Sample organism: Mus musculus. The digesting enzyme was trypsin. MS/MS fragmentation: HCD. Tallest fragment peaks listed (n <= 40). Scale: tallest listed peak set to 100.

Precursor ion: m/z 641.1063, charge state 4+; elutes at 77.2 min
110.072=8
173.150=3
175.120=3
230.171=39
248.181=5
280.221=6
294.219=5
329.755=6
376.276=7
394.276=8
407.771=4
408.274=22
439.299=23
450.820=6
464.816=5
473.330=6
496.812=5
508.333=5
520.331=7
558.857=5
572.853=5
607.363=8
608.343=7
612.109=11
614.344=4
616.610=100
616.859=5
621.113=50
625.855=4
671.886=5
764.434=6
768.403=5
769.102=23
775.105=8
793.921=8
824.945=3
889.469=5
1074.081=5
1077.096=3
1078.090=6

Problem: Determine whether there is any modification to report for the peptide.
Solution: Yes, it carries a TMT 6/10/11-plex tag on the N-terminus, a TMT 6/10/11-plex tag on K1, phosphorylation on S7, a TMT 6/10/11-plex tag on K11 and a TMT 6/10/11-plex tag on K14.

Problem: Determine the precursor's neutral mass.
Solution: 2560.396 Da [(m/z − 1.00728) × 4].

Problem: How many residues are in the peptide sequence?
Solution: Number of residues: 14.

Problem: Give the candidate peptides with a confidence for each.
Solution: [TMT6plex]-K[TMT6plex]VELSES[Phospho]EEDK[TMT6plex]GSK[TMT6plex] - 98%

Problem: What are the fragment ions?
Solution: 230.171 cleaved tag; 294.219 b1++; 376.276 y1; 408.274 b3++; 439.299 y4++; 464.816 b4++; 496.812 y5++; 508.333 b5++; 520.331 y3; 572.853 b6++; 607.363 b7-H3PO4++; 616.610 parent-H3PO4++++; 616.859 parent-H3PO4++++ 13C; 625.855 y7++; 671.886 b8-H3PO4++; 768.403 y10-H3PO4++; 793.921 b10-H3PO4++; 824.945 y11-H3PO4++; 889.469 y12-H3PO4++